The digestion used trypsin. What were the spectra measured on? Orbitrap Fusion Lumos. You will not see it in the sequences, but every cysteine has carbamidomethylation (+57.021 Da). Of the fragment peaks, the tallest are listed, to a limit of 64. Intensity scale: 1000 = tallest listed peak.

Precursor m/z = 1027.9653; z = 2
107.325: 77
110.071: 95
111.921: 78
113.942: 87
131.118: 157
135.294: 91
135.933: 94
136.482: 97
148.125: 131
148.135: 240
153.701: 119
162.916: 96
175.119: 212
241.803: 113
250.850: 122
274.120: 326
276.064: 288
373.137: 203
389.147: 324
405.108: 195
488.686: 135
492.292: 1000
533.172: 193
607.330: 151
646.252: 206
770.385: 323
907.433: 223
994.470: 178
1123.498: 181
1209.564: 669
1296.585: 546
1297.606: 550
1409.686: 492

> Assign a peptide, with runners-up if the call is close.
1. LCDEQLSSQSHYDFGLR | 99%

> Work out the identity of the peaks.
y1 = 175.119 | y4 = 492.292 | y5 = 607.330 | y6 = 770.385 | y7 = 907.433 | y8 = 994.470 | y10 = 1209.564 | y11 = 1296.585 | y12 = 1409.686 | b2 = 274.120 | b3 = 389.147 | b5 = 646.252 | int. CD = 276.064 | int. DEQ = 373.137 | int. CDE = 405.108 | H immonium = 110.071

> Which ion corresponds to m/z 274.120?
The signal at m/z 274.120 corresponds to b2, namely the first 2 residues (LC), charge 1+.

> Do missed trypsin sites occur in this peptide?
No site was missed.

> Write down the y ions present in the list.
y1, y4, y5, y6, y7, y8, y10, y11 and y12.